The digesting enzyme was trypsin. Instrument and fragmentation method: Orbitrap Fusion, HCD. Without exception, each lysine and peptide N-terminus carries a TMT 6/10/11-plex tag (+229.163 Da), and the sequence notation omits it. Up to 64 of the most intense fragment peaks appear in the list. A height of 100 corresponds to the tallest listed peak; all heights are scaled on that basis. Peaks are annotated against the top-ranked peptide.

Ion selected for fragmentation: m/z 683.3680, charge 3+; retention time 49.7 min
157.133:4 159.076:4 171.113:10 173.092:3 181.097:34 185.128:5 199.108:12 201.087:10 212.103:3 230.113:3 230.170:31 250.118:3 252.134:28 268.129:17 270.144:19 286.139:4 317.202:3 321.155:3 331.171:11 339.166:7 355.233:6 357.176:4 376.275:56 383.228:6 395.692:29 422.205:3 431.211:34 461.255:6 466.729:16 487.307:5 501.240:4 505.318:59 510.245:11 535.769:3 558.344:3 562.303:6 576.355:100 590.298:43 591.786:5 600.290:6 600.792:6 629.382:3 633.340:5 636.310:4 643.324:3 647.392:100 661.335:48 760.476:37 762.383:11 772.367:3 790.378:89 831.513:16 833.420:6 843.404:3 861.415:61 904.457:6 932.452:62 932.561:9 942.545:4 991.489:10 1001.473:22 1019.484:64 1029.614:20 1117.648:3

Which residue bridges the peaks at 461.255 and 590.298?
Measured gap 129.043 versus residue mass 129.043: a match to glutamate (E).

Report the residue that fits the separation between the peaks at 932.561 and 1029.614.
Gap of 97.053 observed, consistent with residue mass 97.053 for proline (P).

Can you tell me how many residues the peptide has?
17 residues in total.

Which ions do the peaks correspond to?
376.275: y1, 505.318: y2, 576.355: y3, 647.392: y4, 760.476: y5, 831.513: y6, 932.561: y7, 1029.614: y8, 317.202: b1, 461.255: b3, 590.298: b4, 661.335: b5, 790.378: b6, 861.415: b7, 932.452: b8, 1019.484: b9, 487.307: y2-H2O, 558.344: y3-H2O, 629.382: y4-H2O, 643.324: b5-H2O, 772.367: b6-H2O, 843.404: b7-H2O, 1001.473: b9-H2O, 562.303: a4, 633.340: a5, 762.383: a6, 833.420: a7, 904.457: a8, 991.489: a9, 157.133: int. AL-CO, 159.076: int. AS, 171.113: int. PT-CO, 173.092: int. TA, 181.097: int. PT-H2O, 185.128: int. AL, 199.108: int. PT, 201.087: int. EA, 212.103: int. AAS-H2O, 230.113: int. AAS, 252.134: int. PTA-H2O, 268.129: int. SPT-H2O, 270.144: int. PTA, 286.139: int. SPT, 357.176: int. ASPT, 383.228: int. PTAL, 230.170: tag ion

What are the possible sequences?
SGSEAEAASPTALAAEK
Estimated probability: 0.99

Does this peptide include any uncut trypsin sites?
The peptide contains none.